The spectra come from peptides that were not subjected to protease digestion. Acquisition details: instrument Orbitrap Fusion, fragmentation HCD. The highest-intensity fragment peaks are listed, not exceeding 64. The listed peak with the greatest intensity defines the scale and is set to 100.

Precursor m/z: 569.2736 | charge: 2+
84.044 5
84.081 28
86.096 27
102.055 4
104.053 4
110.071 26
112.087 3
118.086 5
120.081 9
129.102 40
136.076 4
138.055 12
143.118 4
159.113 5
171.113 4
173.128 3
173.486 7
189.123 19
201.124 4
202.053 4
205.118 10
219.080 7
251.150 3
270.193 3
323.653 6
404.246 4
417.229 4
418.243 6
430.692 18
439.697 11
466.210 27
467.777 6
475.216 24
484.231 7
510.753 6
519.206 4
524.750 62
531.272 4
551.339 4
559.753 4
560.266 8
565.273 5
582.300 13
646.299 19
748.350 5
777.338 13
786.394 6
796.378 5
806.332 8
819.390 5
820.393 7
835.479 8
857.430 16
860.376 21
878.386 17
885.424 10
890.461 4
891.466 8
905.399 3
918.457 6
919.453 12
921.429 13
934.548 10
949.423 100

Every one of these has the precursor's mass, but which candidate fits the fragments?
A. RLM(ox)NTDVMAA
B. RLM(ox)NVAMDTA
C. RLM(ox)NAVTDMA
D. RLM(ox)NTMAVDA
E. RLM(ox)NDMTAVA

Selected: E, RLM(ox)NDMTAVA.

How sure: 99%
Fragment assignments: imm(L/I) = 86.096, imm(M) = 104.053, imm(R-NH3) = 112.087, y2-H2O+ = 171.113, y2+ = 189.123, b2+ = 270.193, b5++ = 323.653, b3+ = 417.229, b7-H2O++ = 430.692, b7++ = 439.697, b8-H2O++ = 466.210, b8++ = 475.216, b9++ = 524.750, b4+ = 531.272, prec-H2O++ = 560.266, b5-CH4SO+ = 582.300, b5+ = 646.299, b6+ = 777.338, b7-H2O+ = 860.376, b7+ = 878.386, b8-CH4SO+ = 885.424, a8+ = 921.429, b8+ = 949.423